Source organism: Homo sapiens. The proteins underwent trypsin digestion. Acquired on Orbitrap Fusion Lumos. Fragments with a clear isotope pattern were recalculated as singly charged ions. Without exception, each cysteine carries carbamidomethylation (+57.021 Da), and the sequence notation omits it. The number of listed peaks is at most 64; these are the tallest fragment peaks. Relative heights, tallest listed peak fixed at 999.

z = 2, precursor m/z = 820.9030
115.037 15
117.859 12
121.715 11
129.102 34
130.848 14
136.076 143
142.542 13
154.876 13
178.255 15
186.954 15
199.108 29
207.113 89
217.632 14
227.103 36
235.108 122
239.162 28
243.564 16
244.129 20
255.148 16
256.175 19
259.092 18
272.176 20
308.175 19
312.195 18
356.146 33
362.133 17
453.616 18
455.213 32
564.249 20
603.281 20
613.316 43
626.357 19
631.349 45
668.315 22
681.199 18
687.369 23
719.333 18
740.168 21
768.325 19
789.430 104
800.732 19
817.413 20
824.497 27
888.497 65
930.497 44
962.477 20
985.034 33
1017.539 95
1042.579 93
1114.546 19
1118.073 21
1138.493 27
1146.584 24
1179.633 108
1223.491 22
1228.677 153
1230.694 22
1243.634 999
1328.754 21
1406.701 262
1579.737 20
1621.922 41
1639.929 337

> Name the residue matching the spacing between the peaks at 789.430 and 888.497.
Observed 99.067, residue mass 99.068, matched to valine (V).

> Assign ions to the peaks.
136.076	imm Y
199.108	internal PE-CO
207.113	a2
227.103	internal PE
235.108	b2
256.175	y2
259.092	internal EE
356.146	internal PEE
455.213	internal PEEV
613.316	y11-H2O^2
789.430	y7
824.497	y8-CH4SO
888.497	y8
1017.539	y9
1146.584	y10
1179.633	y11-CH4SO
1243.634	y11
1406.701	y12

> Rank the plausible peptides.
SFYPEEVSSM[Oxidation]VLTK[Label:13C(6)15N(2)] (confidence 99%)

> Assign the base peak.
m/z 1243.634 is assigned as y11, that is, the last 11 residues (PEEVSSMVLTK), charge 1+.

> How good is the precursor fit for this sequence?
The mass error is +1.2 ppm, as the calculated m/z is 820.9020.